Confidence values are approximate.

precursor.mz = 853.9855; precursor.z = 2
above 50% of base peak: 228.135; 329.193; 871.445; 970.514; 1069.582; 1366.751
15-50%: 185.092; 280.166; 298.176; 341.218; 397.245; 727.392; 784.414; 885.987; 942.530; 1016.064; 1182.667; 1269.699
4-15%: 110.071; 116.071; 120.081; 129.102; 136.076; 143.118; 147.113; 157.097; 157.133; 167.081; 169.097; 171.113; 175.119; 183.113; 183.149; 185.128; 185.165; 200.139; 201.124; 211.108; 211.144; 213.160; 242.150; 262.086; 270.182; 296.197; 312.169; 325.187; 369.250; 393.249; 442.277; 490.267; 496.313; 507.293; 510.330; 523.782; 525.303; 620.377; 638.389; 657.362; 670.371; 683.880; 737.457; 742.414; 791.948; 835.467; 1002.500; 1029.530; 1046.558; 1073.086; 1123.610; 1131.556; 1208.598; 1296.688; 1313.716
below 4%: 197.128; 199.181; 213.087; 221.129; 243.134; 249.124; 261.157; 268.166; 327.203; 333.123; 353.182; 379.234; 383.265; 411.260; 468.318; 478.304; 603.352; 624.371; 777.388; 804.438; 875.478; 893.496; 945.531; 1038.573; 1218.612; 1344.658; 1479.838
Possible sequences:
#1 LNLPSIVVSGGPMLPGR	0.99
Mods: none
Error: +0.9 ppm
Cleavages seen: 13 of 16
Taxon: Dehalobacter restrictus
Observed mass: 1705.956 Da
Order taken from the database: L1-N2, P12-M13, P15-G16
Annotation: 175.119 = y1 +R | 329.193 = y3 +PG | 442.277 = y4 +L | 670.371 = y6 +PM | 727.392 = y7 +G | 784.414 = y8 +G | 871.445 = y9 +S | 970.514 = y10 +V | 1069.582 = y11 +V | 1182.667 = y12 +I | 1269.699 = y13 +S | 1366.751 = y14 +P | 683.880 = y14²⁺ | 1479.838 = y15 +L | 228.135 = b2 +LN | 341.218 = b3 +L | 525.303 = b5 +PS | 638.389 = b6 +I | 737.457 = b7 +V | 312.169 = y3-NH3 | 211.108 = b2-NH3 | 507.293 = b5-H2O | 620.377 = b6-H2O | 200.139 = a2 | 157.097 = internal-PS-CO | 167.081 = internal-PS-H2O | 183.113 = internal-SI-H2O | 183.149 = internal-LP-CO | 185.092 = internal-PS | 185.165 = internal-IV-CO | 201.124 = internal-SI | 211.144 = internal-LP | 213.160 = internal-IV | 268.166 = internal-LPG | 280.166 = internal-LPS-H2O | 298.176 = internal-LPS | 325.187 = internal-NLP | 397.245 = internal-PSIV | 411.260 = internal-LPSI | 496.313 = internal-PSIVV

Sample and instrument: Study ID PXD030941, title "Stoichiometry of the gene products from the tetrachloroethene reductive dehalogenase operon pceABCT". The origin of the sample is Dehalobacter restrictus. Digested with trypsin. Data were collected with HCD fragmentation on Orbitrap Exploris 480.